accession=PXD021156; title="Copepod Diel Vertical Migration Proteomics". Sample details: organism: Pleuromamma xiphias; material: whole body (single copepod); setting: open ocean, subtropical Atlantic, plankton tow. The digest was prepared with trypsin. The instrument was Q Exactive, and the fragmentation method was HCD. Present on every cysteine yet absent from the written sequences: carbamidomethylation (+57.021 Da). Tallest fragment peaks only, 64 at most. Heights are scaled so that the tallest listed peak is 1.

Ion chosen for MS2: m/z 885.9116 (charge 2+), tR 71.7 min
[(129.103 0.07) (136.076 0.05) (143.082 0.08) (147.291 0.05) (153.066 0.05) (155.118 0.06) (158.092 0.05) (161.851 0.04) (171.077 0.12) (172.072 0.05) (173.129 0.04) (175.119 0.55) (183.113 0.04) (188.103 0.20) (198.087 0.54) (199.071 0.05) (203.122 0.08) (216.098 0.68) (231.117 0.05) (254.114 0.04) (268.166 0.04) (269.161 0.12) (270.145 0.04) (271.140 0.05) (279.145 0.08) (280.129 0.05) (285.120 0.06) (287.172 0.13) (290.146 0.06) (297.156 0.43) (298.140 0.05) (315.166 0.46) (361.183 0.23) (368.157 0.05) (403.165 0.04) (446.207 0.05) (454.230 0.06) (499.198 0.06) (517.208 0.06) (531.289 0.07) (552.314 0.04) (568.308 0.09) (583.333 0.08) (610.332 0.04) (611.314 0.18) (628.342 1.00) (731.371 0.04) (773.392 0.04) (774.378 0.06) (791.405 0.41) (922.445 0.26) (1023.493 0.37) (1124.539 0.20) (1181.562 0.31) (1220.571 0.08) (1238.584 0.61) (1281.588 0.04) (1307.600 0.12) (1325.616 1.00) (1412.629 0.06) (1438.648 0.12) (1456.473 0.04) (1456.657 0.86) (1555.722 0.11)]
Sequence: NTVMSGGTTMYPGIADR, 99%
Elemental formula: C73H119N21O26S2 | Explained intensity: 85% | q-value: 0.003 | Order taken from the database: N1-T2, G13-I14
Interpreted peaks: 136.076 = immonium Y, 158.092 = y1-NH3, 175.119 = y1, 188.103 = a2, 198.087 = b2-H2O, 199.071 = b2-NH3, 203.122 = internal-VM-CO, 216.098 = b2, 231.117 = internal-VM, 268.166 = internal-PGI, 287.172 = a3, 290.146 = y2, 297.156 = b3-H2O, 298.140 = b3-NH3, 315.166 = b3, 361.183 = y3, 446.207 = b4, 454.230 = internal-PGIAD, 531.289 = y5, 610.332 = y6-H2O, 611.314 = y6-NH3, 628.342 = y6, 773.392 = y7-H2O, 774.378 = y7-NH3, 791.405 = y7, 922.445 = y8, 1023.493 = y9, 1124.539 = y10, 1181.562 = y11, 1220.571 = y12-H2O, 1238.584 = y12, 1307.600 = y13-H2O, 1325.616 = y13, 1438.648 = y14-H2O, 1456.657 = y14, 1555.722 = y15